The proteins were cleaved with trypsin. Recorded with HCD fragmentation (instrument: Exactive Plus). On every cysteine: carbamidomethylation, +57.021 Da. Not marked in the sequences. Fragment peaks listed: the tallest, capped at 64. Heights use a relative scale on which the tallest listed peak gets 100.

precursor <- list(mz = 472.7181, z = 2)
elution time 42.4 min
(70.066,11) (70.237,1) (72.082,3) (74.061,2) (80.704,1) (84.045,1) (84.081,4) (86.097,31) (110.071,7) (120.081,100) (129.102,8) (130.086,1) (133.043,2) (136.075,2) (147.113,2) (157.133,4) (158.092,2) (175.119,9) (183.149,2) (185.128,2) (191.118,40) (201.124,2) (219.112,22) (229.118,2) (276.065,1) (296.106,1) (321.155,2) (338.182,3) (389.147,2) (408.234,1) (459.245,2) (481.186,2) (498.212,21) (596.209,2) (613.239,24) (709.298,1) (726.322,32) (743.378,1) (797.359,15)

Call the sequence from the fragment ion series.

Given a precursor m/z of 472.7181 and a charge of 2+, the neutral mass equals 943.422 Da.

y ions read from the C-terminal end; the starting point is water plus a proton (19.018):
y1 175.119: +156.101 = R
y2 338.182: +163.063 = Y
y3 498.212: +160.030 = C(+57.02)
y4 613.239: +115.027 = D
y5 726.322: +113.083 = L/I
y6 797.359: +71.037 = A
Intact peptide (MH+) less the final y ion: 147.07 = F

The peptide matched here is FALDCYR; its mass is calculated as 943.422 Da. The ladders do not distinguish L from I.

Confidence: 99%
Fragment assignments: 86.097 imm L/I; 120.081 imm F; 133.043 imm C(cam); 136.075 imm Y; 157.133 int(AL-CO); 158.092 y1-NH3+; 175.119 y1+; 185.128 int(AL); 191.118 a2+; 201.124 int(LD-CO); 219.112 b2+; 229.118 int(LD); 276.065 int(DC); 321.155 y2-NH3+; 338.182 y2+; 389.147 int(LDC); 481.186 y3-NH3+; 498.212 y3+; 596.209 y4-NH3+; 613.239 y4+; 709.298 y5-NH3+; 726.322 y5+; 797.359 y6+